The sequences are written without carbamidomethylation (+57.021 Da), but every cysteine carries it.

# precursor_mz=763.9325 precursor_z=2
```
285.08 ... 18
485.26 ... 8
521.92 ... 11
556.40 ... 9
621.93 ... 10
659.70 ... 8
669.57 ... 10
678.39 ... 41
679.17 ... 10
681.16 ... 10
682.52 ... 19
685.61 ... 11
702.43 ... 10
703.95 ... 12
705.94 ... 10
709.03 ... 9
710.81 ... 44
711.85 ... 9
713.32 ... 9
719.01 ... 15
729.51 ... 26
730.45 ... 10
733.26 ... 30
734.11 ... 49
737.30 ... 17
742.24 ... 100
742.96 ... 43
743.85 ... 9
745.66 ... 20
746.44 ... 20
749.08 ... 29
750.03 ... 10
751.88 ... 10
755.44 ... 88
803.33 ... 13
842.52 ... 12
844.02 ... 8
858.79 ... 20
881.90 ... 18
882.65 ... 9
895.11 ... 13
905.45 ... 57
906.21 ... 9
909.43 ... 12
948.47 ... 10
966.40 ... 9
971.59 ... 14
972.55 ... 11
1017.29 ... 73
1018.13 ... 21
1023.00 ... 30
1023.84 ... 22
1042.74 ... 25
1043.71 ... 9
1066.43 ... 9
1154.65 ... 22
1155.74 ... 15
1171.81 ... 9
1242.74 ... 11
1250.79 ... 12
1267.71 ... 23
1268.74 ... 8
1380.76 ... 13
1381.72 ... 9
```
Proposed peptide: [Carbamyl]-QIAEALEARELIK - 0.90
Chemical formula: C66H115N19O22
Calculated mass: 1525.8464 Da
Precursor error: +2.6 ppm
Cleavages seen: 9 of 12
What each peak is:
```
285.08 ... 18 = b2
485.26 ... 8 = b4
521.92 ... 11 = y9(2+)
556.40 ... 9 = b5
621.93 ... 10 = y11(2+)
659.70 ... 8 = ?
669.57 ... 10 = ?
678.39 ... 41 = y12(2+)
679.17 ... 10 = ?
681.16 ... 10 = ?
682.52 ... 19 = ?
685.61 ... 11 = ?
702.43 ... 10 = ?
703.95 ... 12 = ?
705.94 ... 10 = ?
709.03 ... 9 = ?
710.81 ... 44 = ?
711.85 ... 9 = ?
713.32 ... 9 = ?
719.01 ... 15 = ?
729.51 ... 26 = y6
730.45 ... 10 = y6 M+1
733.26 ... 30 = ?
734.11 ... 49 = ?
737.30 ... 17 = ?
742.24 ... 100 = ?
742.96 ... 43 = ?
743.85 ... 9 = ?
745.66 ... 20 = ?
746.44 ... 20 = ?
749.08 ... 29 = ?
750.03 ... 10 = ?
751.88 ... 10 = ?
755.44 ... 88 = ?
803.33 ... 13 = ?
842.52 ... 12 = ?
844.02 ... 8 = ?
858.79 ... 20 = ?
881.90 ... 18 = ?
882.65 ... 9 = ?
895.11 ... 13 = ?
905.45 ... 57 = ?
906.21 ... 9 = ?
909.43 ... 12 = ?
948.47 ... 10 = ?
966.40 ... 9 = ?
971.59 ... 14 = y8
972.55 ... 11 = y8 M+1
1017.29 ... 73 = ?
1018.13 ... 21 = ?
1023.00 ... 30 = ?
1023.84 ... 22 = ?
1042.74 ... 25 = y9
1043.71 ... 9 = y9 M+1
1066.43 ... 9 = ?
1154.65 ... 22 = b10
1155.74 ... 15 = b10 M+1
1171.81 ... 9 = y10
1242.74 ... 11 = y11
1250.79 ... 12 = ?
1267.71 ... 23 = b11
1268.74 ... 8 = b11 M+1
1380.76 ... 13 = b12
1381.72 ... 9 = b12 M+1
```

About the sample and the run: The sample was prepared from Bacillus subtilis subsp. subtilis str. 168. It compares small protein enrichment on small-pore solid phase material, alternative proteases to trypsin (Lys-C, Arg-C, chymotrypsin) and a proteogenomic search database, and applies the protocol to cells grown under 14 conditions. Recorded for this sample: strain: 168 trp+; material: cells; extract: Lys-C digest; method: LTQ Orbitrap Elite, CID. The digestion used trypsin. Peptides were fragmented with CID. Fragment masses are of low resolution, good to about 0.5 m/z.